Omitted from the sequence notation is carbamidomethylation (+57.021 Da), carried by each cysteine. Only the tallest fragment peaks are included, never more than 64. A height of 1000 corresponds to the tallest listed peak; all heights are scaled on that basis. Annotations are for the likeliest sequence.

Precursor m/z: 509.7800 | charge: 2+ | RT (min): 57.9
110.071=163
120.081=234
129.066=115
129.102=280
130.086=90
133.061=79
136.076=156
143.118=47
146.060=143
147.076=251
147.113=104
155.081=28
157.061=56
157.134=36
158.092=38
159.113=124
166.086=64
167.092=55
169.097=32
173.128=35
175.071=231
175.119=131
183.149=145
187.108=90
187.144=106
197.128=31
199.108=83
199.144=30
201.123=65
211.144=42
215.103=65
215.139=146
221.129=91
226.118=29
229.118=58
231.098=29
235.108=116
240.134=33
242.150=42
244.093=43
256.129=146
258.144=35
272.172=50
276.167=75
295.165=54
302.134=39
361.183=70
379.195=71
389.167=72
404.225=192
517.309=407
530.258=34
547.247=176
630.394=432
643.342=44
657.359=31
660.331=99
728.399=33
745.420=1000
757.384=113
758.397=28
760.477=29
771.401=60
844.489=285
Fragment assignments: 175.119 is y1; 276.167 is y2; 404.225 is y3; 517.309 is y4; 630.394 is y5; 745.420 is y6; 844.489 is y7; 175.071 is b2; 389.167 is b4; 158.092 is y1-NH3; 728.399 is y6-NH3; 157.061 is b2-H2O; 256.129 is b3-H2O; 147.076 is a2; 159.113 is int SV-CO; 169.097 is int SV-H2O; 187.108 is int SV; 201.123 is int DL-CO; 215.103 is int VD; 229.118 is int DL; 242.150 is int LQ; 302.134 is int SVD
ID: SSVDLLQTR (prob. 0.99)
PTMs: none | Chemical formula: C42H75N13O16 | Monoisotopic mass: 1017.5455 Da | Precursor mass error: -0.0 ppm | Cleavages seen: 7 of 8 | Organism: Bos taurus | Measured neutral mass: 1017.545 Da | Termini: one end was not made by the enzyme

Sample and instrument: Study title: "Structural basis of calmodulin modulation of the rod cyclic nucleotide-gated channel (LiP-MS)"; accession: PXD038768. The sample is from Bos taurus. Conditions of this sample: material: rod outer segment membranes. Cleavage enzyme: trypsin. Instrument: Orbitrap Exploris 480 (fragmentation by HCD).